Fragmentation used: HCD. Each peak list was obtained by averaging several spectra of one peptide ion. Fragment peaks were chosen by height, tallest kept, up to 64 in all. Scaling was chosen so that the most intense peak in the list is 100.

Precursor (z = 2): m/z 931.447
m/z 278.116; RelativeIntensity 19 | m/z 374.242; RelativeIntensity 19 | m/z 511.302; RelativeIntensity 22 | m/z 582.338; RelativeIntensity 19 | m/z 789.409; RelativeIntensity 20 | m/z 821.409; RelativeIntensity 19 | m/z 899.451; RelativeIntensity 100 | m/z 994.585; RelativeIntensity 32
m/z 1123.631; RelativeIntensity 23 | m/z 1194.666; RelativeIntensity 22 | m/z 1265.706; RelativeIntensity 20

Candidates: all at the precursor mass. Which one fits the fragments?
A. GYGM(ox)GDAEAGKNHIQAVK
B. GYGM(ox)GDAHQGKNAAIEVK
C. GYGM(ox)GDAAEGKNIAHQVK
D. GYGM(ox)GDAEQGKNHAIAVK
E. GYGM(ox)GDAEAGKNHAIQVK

Option C. Ion matches (b and y): 5 for A, 4 for B, 9 for C, 4 for D and 6 for E.

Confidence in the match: 0.99
Assignments: 374.24 -> y3, 511.30 -> y4, 582.34 -> y5, 994.59 -> y9, 1123.63 -> y10, 1194.67 -> y11, 1265.71 -> y12, 821.41 -> y16(2+), 278.12 -> b3, 789.41 -> y16-64(2+), 899.45 -> p-64(2+)